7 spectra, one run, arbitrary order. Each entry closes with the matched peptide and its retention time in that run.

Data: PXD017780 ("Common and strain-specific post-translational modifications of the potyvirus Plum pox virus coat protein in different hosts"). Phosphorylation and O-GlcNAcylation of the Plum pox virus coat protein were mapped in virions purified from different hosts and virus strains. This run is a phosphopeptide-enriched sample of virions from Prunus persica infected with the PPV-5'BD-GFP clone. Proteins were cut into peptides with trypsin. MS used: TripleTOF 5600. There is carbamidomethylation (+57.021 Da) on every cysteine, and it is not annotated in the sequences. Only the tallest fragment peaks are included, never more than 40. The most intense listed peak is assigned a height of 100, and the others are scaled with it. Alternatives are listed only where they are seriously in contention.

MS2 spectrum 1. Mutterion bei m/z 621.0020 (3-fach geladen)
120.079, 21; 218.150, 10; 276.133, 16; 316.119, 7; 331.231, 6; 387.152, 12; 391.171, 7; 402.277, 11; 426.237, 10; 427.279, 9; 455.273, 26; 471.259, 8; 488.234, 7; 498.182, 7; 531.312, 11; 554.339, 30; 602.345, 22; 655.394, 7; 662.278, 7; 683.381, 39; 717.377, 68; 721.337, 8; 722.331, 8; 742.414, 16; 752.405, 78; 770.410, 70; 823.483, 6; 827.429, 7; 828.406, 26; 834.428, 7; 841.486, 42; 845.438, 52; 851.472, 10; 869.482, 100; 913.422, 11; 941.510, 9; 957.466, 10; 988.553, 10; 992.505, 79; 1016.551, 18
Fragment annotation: 218.150 = y2 +AK, 331.231 = y3 +I, 402.277 = y4 +A, 531.312 = y5 +E, 602.345 = y6 +A, 717.377 = y7 +D, 845.438 = y8 +Q, 992.505 = y9 +F, 455.273 = b4, 554.339 = b5 +V, 683.381 = b6 +E, 770.410 = b7 +S, 869.482 = b8 +V, 1016.551 = b9 +F, 827.429 = y8-H2O, 828.406 = y8-NH3, 752.405 = b7-H2O, 851.472 = b8-H2O, 426.237 = b8-H2O²⁺, 427.279 = a4, 742.414 = a7, 841.486 = a8, 988.553 = a9, 276.133 = int(FQ), 387.152 = int(DAEA), 120.079 = imm(F)
Sequences that fit:
1) RINAVESVFQDAEAIAK (prob. 0.99)
Recorded at 37.1 min

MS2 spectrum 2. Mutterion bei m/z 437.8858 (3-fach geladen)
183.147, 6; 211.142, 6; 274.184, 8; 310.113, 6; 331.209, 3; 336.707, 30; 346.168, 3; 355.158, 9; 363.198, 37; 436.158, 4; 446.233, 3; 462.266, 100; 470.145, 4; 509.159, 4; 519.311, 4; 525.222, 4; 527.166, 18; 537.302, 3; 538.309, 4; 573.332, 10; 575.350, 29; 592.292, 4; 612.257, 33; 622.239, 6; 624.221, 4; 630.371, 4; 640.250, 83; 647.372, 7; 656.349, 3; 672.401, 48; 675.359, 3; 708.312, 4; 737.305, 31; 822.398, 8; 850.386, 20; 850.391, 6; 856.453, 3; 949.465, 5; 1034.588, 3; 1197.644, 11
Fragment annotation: 363.198 = y3 +STR, 462.266 = y4 +V, 575.350 = y5 +I, 672.401 = y6 +P, 336.707 = y6²⁺, 310.113 = b3 +DGH, 470.145 = b4 +C, 527.166 = b5 +G, 640.250 = b6 +L, 737.305 = b7 +P, 850.386 = b8 +I, 346.168 = y3-NH3, 509.159 = b5-H2O, 622.239 = b6-H2O, 612.257 = a6, 183.147 = int(LP-CO), 211.142 = int(LP)
Sequences that fit:
1) DGHCGLPIVSTR (prob. 0.99)
Recorded at 25.6 min

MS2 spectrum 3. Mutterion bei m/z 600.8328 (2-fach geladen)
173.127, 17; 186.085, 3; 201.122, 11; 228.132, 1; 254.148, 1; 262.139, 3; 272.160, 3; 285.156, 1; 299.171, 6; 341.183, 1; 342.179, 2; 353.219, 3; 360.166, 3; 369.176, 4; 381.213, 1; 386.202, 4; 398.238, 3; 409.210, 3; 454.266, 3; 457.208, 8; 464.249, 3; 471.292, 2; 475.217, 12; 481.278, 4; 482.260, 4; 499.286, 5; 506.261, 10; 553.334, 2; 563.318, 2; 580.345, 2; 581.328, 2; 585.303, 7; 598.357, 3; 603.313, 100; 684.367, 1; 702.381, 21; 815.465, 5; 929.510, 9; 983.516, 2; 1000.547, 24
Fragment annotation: 262.139 = y2 +DK, 409.210 = y3 +F, 506.261 = y4 +P, 603.313 = y5 +P, 702.381 = y6 +V, 815.465 = y7 +L, 929.510 = y8 +N, 1000.547 = y9 +A, 201.122 = b2 +TV, 272.160 = b3 +A, 386.202 = b4 +N, 499.286 = b5 +L, 598.357 = b6 +V, 585.303 = y5-H2O, 684.367 = y6-H2O, 983.516 = y9-NH3, 254.148 = b3-H2O, 369.176 = b4-NH3, 481.278 = b5-H2O, 482.260 = b5-NH3, 580.345 = b6-H2O, 581.328 = b6-NH3, 173.127 = a2, 471.292 = a5, 186.085 = int(AN), 228.132 = int(NL), 285.156 = int(VAN), 299.171 = int(ANL), 342.179 = int(PPF), 398.238 = int(VANL), 457.208 = int(PPFD)
Sequences that fit:
1) TVANLVPPFDK (prob. 0.99)
Recorded at 31.4 min

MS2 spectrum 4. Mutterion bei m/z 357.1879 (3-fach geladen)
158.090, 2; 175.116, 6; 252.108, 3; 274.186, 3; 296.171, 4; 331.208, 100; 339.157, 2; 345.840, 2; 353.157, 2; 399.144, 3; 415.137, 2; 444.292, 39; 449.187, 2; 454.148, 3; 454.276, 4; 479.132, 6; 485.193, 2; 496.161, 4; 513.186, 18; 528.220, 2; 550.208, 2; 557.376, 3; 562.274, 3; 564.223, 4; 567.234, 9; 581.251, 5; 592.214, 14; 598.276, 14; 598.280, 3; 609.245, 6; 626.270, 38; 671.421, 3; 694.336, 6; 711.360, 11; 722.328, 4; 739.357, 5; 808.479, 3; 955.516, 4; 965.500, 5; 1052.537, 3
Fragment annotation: 175.116 = y1 +R, 274.186 = y2 +V, 331.208 = y3 +G, 444.292 = y4 +L, 557.376 = y5 +L, 671.421 = y6 +N, 808.479 = y7 +H, 955.516 = y8 +M(ox), 399.144 = b3 +NM(ox)H, 513.186 = b4 +N, 626.270 = b5 +L, 739.357 = b6 +L, 158.090 = y1-NH3, 449.187 = b4-CH4SO, 496.161 = b4-NH3, 562.274 = b5-CH4SO, 609.245 = b5-NH3, 722.328 = b6-NH3, 485.193 = a4, 598.276 = a5, 711.360 = a6, 252.108 = int(HN)
Sequences that fit:
1) NM(ox)HNLLGVR (prob. 0.98)
Recorded at 22.8 min

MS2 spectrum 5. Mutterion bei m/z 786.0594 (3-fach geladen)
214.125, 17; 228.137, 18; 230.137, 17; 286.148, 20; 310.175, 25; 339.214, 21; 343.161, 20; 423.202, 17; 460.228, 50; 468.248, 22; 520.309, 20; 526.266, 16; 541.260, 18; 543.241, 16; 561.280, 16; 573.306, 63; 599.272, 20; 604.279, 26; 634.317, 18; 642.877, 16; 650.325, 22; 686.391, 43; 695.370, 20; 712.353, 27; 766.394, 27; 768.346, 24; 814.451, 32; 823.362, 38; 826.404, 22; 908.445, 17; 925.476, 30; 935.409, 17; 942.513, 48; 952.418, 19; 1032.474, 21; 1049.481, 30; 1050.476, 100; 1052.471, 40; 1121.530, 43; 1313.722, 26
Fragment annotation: 460.228 = y4, 573.306 = y5 +L, 686.391 = y6 +L, 814.451 = y7 +Q, 942.513 = y8 +Q, 343.161 = b4, 599.272 = b6 +QQ, 712.353 = b7 +I, 826.404 = b8 +N, 925.476 = b9 +V, 908.445 = b9-NH3
Sequences that fit:
1) DAVGQQINVTCEVQQLLGNNR (prob. 0.99)
Recorded at 38.0 min

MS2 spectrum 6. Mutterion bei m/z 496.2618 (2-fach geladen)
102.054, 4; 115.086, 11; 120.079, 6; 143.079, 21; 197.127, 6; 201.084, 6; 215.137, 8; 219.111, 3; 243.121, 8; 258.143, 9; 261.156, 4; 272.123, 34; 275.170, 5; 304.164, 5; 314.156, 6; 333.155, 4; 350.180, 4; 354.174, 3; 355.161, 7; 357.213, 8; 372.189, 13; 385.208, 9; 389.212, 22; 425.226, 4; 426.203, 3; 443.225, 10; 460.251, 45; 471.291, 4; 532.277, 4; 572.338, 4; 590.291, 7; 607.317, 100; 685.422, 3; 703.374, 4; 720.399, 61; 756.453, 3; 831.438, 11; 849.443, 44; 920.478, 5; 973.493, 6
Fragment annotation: 275.170 = y2 +QK, 389.212 = y3 +N, 460.251 = y4 +A, 607.317 = y5 +F, 304.164 = y5²⁺, 720.399 = y6 +I, 849.443 = y7 +E, 425.226 = y7²⁺, 920.478 = y8 +A, 143.079 = b2 +AA, 272.123 = b3 +E, 385.208 = b4 +I, 532.277 = b5 +F, 258.143 = y2-NH3, 372.189 = y3-NH3, 443.225 = y4-NH3, 590.291 = y5-NH3, 703.374 = y6-NH3, 831.438 = y7-H2O, 115.086 = a2, 357.213 = a4, 201.084 = int(AE), 219.111 = int(FA), 333.155 = int(FAN), 102.054 = imm(E), 120.079 = imm(F)
Sequences that fit:
1) AAEIFANQK (prob. 0.99)
Recorded at 22.2 min

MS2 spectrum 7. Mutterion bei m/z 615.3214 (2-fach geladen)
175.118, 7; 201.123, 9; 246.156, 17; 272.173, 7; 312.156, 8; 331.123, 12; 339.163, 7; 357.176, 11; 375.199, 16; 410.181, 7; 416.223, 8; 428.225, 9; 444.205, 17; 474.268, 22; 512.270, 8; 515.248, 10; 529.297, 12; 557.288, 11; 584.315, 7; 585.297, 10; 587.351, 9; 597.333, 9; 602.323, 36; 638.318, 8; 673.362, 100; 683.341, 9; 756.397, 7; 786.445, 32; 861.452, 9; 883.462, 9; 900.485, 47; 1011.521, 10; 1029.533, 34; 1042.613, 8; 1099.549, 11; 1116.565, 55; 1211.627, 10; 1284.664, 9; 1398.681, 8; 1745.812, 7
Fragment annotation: 175.118 = y1 +R, 246.156 = y2 +A, 375.199 = y3 +E, 474.268 = y4 +V, 602.323 = y5 +Q, 673.362 = y6 +A, 786.445 = y7 +L, 900.485 = y8 +N, 1029.533 = y9 +E, 1116.565 = y10 +S, 201.123 = b2 +IS, 444.205 = b4 +EN, 557.288 = b5 +L, 756.397 = b7 +AQ, 584.315 = y5-H2O, 585.297 = y5-NH3, 883.462 = y8-NH3, 1011.521 = y9-H2O, 1099.549 = y10-NH3, 312.156 = b3-H2O, 529.297 = a5, 331.123 = int(SEN), 357.176 = int(ENL)
Sequences that fit:
1) ISENLAQVEAR (prob. 0.99)
Recorded at 24.1 min